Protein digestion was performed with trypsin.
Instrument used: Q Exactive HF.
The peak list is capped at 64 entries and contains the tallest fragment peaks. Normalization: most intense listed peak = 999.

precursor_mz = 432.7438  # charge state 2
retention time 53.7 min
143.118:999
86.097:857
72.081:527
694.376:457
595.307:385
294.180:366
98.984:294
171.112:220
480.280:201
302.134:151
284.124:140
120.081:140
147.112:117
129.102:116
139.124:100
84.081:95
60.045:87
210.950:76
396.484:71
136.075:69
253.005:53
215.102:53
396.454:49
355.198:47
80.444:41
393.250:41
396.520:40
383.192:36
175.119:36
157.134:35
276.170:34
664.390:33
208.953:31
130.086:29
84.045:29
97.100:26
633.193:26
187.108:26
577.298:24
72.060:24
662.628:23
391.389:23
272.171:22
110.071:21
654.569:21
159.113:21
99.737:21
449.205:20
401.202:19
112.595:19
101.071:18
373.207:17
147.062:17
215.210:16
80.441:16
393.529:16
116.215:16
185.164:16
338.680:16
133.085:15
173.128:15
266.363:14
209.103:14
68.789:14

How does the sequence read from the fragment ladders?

The neutral mass calculated from the precursor m/z 432.7438 and charge 2+ is 863.473 Da.

Reading from the C-terminal end, the y series starts at water plus a proton (19.018):
y1 147.112: +128.094 = K
y2 294.180: +147.068 = F
y3 393.250: +99.070 = V
y4 480.280: +87.030 = S
y5 595.307: +115.027 = D
y6 694.376: +99.069 = V
Difference between MH+ and the last y ion: 170.10 = a gap consistent with A + V, or G + L/I

These singly charged ions give only part of the sequence: <170.10>VDSVFK.

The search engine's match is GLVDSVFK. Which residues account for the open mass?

GL accounts for the 170.10 gap (calc. 170.106).
Whole peptide: calculated 863.475 Da, measured 863.473.

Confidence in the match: secure
Annotated peaks:
147.112,y_1
294.180,y_2
393.250,y_3
480.280,y_4
595.307,y_5
694.376,y_6
171.112,b_2
129.102,y_1-H2O
130.086,y_1-NH3
276.170,y_2-H2O
577.298,y_5-H2O
143.118,a_2
159.113,int(SV-CO)
187.108,int(SV)
215.102,int(VD)
284.124,int(VDS-H2O)
302.134,int(VDS)
401.202,int(VDSV)
449.205,int(DSVF)
60.045,imm. S
72.081,imm. V
84.081,imm. K-NH3
86.097,imm. L/I
120.081,imm. F